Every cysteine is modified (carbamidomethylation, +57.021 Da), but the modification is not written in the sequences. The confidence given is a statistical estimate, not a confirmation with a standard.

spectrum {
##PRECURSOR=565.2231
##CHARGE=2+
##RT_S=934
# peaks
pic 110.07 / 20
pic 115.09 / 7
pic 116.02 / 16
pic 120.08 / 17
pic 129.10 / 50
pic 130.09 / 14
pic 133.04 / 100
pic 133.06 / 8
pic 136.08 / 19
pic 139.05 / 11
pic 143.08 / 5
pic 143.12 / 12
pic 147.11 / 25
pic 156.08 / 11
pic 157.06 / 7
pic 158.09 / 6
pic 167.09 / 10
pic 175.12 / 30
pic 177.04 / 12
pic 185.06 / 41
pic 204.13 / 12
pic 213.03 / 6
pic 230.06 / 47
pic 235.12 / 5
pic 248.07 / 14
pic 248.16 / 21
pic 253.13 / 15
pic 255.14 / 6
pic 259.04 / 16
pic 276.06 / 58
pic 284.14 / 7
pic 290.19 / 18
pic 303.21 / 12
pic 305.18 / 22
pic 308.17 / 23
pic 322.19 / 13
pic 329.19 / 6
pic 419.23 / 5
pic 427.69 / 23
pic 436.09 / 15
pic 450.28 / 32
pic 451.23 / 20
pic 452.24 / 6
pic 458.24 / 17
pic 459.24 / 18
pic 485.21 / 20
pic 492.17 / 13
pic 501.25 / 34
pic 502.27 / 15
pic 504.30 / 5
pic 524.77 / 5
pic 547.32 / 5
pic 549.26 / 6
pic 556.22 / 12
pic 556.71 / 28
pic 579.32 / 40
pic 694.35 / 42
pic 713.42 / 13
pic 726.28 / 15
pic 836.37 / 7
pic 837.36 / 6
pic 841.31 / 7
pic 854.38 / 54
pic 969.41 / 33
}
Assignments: 147.11 is y1 | 303.21 is y2 | 450.28 is y3 | 579.32 is y4 | 694.35 is y5 | 854.38 is y6 | 427.69 is y6²⁺ | 969.41 is y7 | 485.21 is y7²⁺ | 276.06 is b2 | 436.09 is b3 | 492.17 is b7²⁺ | 129.10 is y1-H2O | 130.09 is y1-NH3 | 836.37 is y6-H2O | 837.36 is y6-NH3 | 133.04 is a1 | 248.07 is a2 | 556.22 is p-H2O²⁺ | 556.71 is p-NH3²⁺ | 120.08 is imm. F
What it could be:
#1 CDCDEFRK	firm, 99%
Modifications: only the fixed ones | Error: -1.0 ppm | Matched intensity: 50% | Cleavages seen: 7 of 7 | Observed mass: 1128.432 Da | Order not shown by the fragments: none

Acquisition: Species sampled: Homo sapiens. Precursor fragmentation: HCD.